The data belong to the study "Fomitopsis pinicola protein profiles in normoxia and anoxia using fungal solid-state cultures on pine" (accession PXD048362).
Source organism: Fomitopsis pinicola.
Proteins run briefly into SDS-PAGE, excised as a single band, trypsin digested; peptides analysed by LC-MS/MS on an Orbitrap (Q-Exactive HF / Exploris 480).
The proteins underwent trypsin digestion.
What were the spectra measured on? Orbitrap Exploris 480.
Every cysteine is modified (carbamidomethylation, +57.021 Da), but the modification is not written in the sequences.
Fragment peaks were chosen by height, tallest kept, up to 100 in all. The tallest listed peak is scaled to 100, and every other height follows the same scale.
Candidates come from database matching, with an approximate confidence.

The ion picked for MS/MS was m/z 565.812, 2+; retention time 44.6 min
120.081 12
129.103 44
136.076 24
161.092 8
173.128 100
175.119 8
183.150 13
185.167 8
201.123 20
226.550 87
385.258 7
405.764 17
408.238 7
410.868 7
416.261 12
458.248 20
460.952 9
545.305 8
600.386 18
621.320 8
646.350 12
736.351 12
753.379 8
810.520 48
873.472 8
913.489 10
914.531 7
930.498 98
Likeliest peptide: TVGGGLTELAGR
Estimated probability: 0.99
Modifications: none | Explained intensity: 41% | Bond coverage: 6 of 11 | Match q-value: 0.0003 | Neutral mass: 1129.609 Da
Peak assignments: a2 173.128, y1 175.119, b2 201.123, y4 416.261, y5 545.305, y6 646.350, y9 873.472, y10 930.498